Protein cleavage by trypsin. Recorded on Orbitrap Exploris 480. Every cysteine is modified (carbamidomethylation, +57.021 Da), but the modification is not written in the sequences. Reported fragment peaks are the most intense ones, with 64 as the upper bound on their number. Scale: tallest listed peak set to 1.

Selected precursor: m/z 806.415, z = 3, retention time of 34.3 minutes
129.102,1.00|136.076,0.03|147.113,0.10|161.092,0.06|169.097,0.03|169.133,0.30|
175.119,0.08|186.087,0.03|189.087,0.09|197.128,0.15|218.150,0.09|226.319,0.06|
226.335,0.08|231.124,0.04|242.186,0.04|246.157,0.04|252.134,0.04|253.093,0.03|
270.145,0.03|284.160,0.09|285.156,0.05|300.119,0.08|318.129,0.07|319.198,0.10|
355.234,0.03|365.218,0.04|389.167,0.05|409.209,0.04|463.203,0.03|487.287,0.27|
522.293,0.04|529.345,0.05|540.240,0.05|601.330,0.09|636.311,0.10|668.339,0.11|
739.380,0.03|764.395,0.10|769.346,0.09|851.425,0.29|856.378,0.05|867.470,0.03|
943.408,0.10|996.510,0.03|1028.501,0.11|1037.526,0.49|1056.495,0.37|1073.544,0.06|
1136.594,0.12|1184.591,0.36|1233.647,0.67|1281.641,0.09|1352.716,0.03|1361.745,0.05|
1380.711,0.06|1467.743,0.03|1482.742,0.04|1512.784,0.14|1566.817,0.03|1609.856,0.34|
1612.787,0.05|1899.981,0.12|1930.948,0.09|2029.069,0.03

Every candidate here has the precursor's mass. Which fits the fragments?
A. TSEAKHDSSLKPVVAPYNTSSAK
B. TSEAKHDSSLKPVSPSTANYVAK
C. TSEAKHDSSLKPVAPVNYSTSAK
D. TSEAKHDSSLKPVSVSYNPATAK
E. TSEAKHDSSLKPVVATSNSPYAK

(D)

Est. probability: 99%
Ion assignments:
y1-H2O	129.102
imm Y	136.076
y1	147.113
a2	161.092
internal-PA	169.097
internal-PV-CO	169.133
b2	189.087
internal-PV	197.128
y2	218.150
internal-LK	242.186
internal-PAT-H2O	252.134
internal-HD	253.093
internal-PAT	270.145
internal-PVS	284.160
b3-H2O	300.119
b3	318.129
y3	319.198
b4	389.167
b9-H2O++	463.203
y5	487.287
y6	601.330
b6-H2O	636.311
y7	764.395
b7	769.346
y8	851.425
b8	856.378
b9	943.408
a10	1028.501
y10	1037.526
b10	1056.495
y11	1136.594
b11	1184.591
y12	1233.647
b12	1281.641
a13	1352.716
y13	1361.745
b13	1380.711
b14	1467.743
b15	1566.817
b18	1930.948
y19	2029.069